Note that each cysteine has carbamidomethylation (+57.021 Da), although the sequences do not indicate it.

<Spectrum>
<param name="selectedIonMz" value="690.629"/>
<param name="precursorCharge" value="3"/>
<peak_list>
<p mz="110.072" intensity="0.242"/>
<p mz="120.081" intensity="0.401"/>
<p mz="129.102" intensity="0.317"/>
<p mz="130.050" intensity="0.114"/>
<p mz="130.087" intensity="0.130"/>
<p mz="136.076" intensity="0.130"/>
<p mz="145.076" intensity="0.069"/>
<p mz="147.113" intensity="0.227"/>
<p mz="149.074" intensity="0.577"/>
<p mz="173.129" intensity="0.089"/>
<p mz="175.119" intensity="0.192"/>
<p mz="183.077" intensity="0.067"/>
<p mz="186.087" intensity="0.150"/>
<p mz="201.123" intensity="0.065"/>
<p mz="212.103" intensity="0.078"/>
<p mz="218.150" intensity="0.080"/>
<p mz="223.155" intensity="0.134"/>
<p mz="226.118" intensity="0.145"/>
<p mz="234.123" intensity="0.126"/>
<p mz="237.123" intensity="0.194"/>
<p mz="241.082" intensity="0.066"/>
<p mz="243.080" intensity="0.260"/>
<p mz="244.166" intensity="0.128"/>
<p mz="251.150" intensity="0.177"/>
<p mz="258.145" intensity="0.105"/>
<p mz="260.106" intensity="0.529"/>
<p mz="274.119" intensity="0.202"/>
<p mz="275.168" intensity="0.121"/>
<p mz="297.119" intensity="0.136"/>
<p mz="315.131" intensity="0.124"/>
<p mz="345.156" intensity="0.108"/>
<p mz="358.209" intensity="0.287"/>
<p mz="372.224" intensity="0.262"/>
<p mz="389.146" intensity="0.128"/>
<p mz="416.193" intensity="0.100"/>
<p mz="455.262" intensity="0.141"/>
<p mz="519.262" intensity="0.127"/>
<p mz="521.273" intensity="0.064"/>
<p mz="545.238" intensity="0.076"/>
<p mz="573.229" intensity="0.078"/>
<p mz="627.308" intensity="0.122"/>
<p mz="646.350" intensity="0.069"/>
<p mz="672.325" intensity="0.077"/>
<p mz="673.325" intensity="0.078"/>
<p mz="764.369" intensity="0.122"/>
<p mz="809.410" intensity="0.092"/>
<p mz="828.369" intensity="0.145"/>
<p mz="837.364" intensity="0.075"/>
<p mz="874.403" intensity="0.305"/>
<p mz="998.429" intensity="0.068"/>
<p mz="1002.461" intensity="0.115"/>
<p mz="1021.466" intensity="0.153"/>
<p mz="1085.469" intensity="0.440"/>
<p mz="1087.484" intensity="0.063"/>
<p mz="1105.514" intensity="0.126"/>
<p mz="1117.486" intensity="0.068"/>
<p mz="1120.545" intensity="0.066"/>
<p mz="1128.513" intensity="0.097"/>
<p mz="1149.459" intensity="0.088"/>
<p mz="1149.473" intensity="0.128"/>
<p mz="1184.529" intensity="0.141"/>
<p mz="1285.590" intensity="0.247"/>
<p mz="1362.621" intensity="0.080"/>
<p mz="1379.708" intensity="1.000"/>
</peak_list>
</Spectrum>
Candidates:
#1 MQEANFTVSSM[Oxidation]HGDM[Oxidation]PQK - 90%
PTMs: oxidation on M11 and oxidation on M15 | Chemical formula: C84H132N24O31S3 | Calculated monoisotopic mass: 2068.8652 Da | Share of listed intensity explained: 43% | Backbone bonds with an ion: 8 of 17 | Neutral mass: 2068.865 Da
Peak labels: 260.11 = b2, 1085.47 = y10-CH4SO, 120.08 = immonium F, 129.10 = y1-H2O, 372.22 = y3, 243.08 = b2-NH3, 1285.59 = y12-CH4SO, 110.07 = immonium H, 147.11 = y1, 828.37 = y7, 455.26 = y4-CH4SO, 1184.53 = y11-CH4SO, 297.12 = internal EAN-H2O, 130.09 = y1-NH3, 389.15 = b3, 1149.47 = y10, 519.26 = y4, 315.13 = internal EAN, 764.37 = y7-CH4SO, 627.31 = y6-CH4SO, 275.17 = y2, 258.15 = y2-NH3

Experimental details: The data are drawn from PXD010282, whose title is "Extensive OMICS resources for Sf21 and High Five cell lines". Species in the dataset: Spodoptera frugiperda and Trichoplusia ni. Recorded for this sample: strain: Sf21; material: cells; extract: tryptic peptides, high pH reversed-phase prefractionated; method: MaxQuant Andromeda peak list, HCD FTMS. Digestion of the proteins employed trypsin. Fragment peaks have been charge-reduced to 1+ wherever their charge could be determined.